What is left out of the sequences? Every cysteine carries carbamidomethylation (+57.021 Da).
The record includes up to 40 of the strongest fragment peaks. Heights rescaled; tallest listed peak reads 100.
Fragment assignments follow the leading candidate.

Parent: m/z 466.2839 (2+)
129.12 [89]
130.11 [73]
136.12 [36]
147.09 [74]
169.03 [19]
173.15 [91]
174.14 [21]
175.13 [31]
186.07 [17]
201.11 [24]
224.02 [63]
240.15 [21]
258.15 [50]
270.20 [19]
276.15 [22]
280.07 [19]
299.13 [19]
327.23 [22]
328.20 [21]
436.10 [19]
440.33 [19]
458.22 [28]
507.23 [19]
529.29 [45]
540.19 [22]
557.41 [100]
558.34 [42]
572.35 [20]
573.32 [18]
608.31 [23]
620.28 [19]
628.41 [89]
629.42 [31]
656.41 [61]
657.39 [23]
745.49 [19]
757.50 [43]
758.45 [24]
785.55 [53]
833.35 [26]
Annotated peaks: y1 +R at 175.13, b4 at 458.22, b5 +V at 557.41, b7 +SI at 757.50, y2-H2O at 270.20, b3-H2O at 327.23, b4-H2O at 440.33, b5 iso1 at 558.34, b7 iso1 at 758.45
Peptide call: (ac)-SSKIVSIR
Est. probability: 65%
Could also be: SSK(ac)IVSIR (confidence 30%)
Observed mass: 930.553 Da

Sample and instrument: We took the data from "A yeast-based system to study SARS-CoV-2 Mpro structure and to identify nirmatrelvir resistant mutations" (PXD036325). The study's record names Saccharomyces cerevisiae and Caenorhabditis elegans. The study builds a yeast system in which growth reports SARS-CoV-2 main protease (Mpro) activity and uses it to find nirmatrelvir-resistant Mpro mutants. The proteomics part compares whole-cell proteomes of yeast expressing active Mpro against yeast expressing the catalytically inactive C145A mutant, with three independent cultures each. MS used: Orbitrap Fusion Lumos. The fragment scans are low resolution (about ±0.5 m/z).